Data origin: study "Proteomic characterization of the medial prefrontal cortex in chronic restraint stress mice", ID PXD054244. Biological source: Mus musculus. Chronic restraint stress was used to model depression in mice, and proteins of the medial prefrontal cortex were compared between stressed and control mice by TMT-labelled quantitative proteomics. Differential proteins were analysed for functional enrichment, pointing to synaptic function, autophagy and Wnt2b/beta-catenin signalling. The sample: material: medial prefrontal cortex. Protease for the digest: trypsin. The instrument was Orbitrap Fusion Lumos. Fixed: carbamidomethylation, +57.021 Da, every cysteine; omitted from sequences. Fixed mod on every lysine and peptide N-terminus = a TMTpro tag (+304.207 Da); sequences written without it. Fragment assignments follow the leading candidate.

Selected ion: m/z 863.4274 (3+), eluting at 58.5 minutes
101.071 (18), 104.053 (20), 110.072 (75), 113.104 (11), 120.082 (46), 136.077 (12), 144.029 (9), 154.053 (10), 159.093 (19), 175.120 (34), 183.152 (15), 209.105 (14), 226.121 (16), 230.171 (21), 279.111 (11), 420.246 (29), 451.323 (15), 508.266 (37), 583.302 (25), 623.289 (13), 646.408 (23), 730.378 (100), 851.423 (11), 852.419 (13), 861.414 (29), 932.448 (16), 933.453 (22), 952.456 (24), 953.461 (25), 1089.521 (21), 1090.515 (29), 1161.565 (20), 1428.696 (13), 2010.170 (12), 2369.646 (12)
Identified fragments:
101.071	imm. Q
104.053	imm. M
110.072	imm. H
120.082	imm. F
136.077	imm. Y
159.093	imm. W
175.120	y1
209.105	internal AH
420.246	b1
508.266	y3
583.302	b2
623.289	y4
730.378	b3
861.414	b4
932.448	b5
952.456	y7
953.461	y7 isotope
1089.521	y8
1090.515	y8 isotope
1161.565	b7
1428.696	b10
Matches:
* DYFMATQGPLAHTVEDFWR (confidence 99%)
Molecular formula: C113[13C]7H171N27[15N]2O33S
Theoretical neutral mass: 2587.2490 Da
Error: +4.4 ppm
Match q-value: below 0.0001
Source protein: Receptor-type tyrosine-protein phosphatase epsilon (Ptpre, P49446)
Residues: 493-511
Measured neutral mass: 2587.260 Da
Order taken from the database: T6-Q7, G8-L10, T13-E15, F17-W18